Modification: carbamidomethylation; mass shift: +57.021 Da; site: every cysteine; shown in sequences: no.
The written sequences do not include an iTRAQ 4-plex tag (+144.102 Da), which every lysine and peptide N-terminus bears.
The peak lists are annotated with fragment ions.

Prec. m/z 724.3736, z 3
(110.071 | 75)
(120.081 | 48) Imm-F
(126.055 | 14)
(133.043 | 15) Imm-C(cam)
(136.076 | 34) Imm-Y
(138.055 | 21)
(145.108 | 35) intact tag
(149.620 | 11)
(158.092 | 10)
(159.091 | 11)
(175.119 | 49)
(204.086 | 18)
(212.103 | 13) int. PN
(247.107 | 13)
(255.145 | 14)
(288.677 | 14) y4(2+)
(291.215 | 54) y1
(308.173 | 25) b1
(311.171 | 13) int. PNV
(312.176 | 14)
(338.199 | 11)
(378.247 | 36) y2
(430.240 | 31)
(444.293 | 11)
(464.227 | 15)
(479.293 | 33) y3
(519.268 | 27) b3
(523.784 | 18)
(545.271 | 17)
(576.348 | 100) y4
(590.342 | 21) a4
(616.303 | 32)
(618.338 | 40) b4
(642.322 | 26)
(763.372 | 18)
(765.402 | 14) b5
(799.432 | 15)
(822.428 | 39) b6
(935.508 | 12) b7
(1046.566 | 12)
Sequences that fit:
#1 YPNVFGIGDCTNLPTSK, 0.99
Monoisotopic mass: 2170.0972 Da | Intensity explained: 55% | Cleavages seen: 10 of 16 | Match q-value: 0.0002 | Source protein: Sulfide:quinone oxidoreductase, mitochondrial (Sqor, Q9R112) | Protein positions: 328-344 | Species: Mus musculus | Neutral mass: 2170.099 Da

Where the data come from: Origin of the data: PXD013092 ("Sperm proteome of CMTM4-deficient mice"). The sample derives from Mus musculus. The digesting enzyme was trypsin. Data acquired on Q Exactive.